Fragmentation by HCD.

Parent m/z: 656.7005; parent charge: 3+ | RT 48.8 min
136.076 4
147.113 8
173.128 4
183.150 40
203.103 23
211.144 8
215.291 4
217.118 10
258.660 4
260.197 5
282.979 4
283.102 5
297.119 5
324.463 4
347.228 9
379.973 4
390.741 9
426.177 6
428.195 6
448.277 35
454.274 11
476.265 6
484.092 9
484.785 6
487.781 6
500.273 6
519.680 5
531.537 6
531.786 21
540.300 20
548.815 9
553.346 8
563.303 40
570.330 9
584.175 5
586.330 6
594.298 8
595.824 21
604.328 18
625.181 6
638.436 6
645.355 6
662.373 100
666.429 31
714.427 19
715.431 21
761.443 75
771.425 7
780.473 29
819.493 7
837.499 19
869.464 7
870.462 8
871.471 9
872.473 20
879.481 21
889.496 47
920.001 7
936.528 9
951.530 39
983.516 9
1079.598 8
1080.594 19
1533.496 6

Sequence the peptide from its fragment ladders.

Taking the precursor at m/z 656.7005 with its charge of 3+, we get a neutral mass of 1967.080 Da.

y series, C-terminal end first, starting from the mass of water plus a proton (19.018):
y1 147.113: +128.095 = K
y2 260.197: +113.084 = L/I
y3 347.228: +87.031 = S
y4 448.277: +101.049 = T
y5 563.303: +115.026 = D
y6 662.373: +99.070 = V
y7 761.443: +99.070 = V
y8 889.496: +128.053 = Q
The whole peptide (MH+) lies 1078.59 above the last y ion, matching residues left unassigned

b series read N-terminus first; origin at a proton (1.007):
b2 211.144: +210.137 = a gap that could be L/I + P
b4 454.274: +243.130 = a gap that could be D + K, or R + S
b5 553.346: +99.072 = V
b6 666.429: +113.083 = L/I
b7 780.473: +114.044 = N
b8 837.499: +57.026 = G
b9 951.530: +114.031 = N
b10 1079.598: +128.068 = Q

From these steps alone: [210.137][243.130]VLNGNQQVVDTSLK. Mass does not tell L from I, so L stands for either.

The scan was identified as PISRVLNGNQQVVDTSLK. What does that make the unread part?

PI accounts for the 210.137 gap (calc. 210.137).
SR accounts for the 243.130 gap (calc. 243.133).
Whole peptide: calculated 1967.080 Da, measured 1967.080.

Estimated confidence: 0.99
Peaks accounted for:
147.113 y(1)
183.150 a(2)
211.144 b(2)
260.197 y(2)
347.228 y(3)
390.741 b(7)^2+
448.277 y(4)
454.274 b(4)
476.265 b(9)^2+
500.273 y(9)-H2O^2+
531.786 b(10)-NH3^2+
540.300 b(10)^2+
553.346 b(5)
563.303 y(5)
595.824 b(11)-NH3^2+
604.328 b(11)^2+
638.436 a(6)
645.355 y(6)-NH3
662.373 y(6)
666.429 b(6)
761.443 y(7)
780.473 b(7)
819.493 b(8)-H2O
837.499 b(8)
870.462 y(16)-H2O^2+
872.473 y(8)-NH3
879.481 y(16)^2+
889.496 y(8)
951.530 b(9)
1079.598 b(10)